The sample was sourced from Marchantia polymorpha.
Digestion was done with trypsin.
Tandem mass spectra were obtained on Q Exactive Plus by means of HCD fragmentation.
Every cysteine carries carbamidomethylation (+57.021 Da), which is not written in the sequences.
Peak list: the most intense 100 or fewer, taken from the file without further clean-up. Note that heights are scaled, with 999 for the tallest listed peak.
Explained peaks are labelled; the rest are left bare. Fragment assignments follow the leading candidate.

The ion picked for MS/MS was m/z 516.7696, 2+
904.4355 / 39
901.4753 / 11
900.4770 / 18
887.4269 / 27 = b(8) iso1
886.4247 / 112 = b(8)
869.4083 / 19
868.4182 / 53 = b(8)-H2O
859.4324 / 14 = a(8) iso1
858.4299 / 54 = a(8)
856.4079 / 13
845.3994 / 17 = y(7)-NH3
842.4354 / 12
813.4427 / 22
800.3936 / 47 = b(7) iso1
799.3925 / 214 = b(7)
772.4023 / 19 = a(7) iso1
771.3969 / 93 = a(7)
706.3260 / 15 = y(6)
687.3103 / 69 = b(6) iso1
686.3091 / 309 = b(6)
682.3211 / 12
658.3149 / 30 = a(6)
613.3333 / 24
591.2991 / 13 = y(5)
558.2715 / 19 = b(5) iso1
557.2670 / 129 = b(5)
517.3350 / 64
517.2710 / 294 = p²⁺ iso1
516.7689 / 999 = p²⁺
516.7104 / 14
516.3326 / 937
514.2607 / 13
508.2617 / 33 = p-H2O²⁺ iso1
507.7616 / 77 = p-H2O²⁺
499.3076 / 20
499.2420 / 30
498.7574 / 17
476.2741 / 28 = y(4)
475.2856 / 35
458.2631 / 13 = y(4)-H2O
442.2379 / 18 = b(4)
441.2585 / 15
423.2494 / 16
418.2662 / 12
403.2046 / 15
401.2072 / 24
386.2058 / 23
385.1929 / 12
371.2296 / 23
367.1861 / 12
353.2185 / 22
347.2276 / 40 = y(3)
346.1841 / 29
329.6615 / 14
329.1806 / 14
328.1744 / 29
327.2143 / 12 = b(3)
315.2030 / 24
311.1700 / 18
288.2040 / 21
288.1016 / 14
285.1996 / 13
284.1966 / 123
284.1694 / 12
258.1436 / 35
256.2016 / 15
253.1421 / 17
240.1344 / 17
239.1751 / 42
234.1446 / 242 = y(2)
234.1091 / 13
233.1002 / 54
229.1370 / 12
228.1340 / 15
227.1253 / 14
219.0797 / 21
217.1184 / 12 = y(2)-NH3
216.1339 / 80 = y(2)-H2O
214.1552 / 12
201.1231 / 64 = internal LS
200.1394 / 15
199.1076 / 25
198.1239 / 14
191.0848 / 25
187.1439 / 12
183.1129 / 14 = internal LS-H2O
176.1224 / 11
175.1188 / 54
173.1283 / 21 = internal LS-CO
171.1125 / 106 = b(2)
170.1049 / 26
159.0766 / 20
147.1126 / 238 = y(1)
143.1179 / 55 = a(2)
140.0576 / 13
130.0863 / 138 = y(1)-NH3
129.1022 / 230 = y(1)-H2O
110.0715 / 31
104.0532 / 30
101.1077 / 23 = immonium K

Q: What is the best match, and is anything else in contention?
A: GLRDDELSK
Confidence: 0.99

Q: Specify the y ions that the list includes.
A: y1, y2, y3, y4, y5 and y6.

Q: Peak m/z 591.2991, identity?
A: What appears at m/z 591.2991 is y(5), namely the last 5 residues (DELSK), charge 1+.

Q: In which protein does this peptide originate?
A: Metal-dependent protein hydrolase (Mp_1g19390, A0AAF6ARW0), residues 351 to 359 (shared; other genes: 1).

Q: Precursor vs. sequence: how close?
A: Compared with the calculated m/z (516.7696), the error amounts to -0.1 ppm.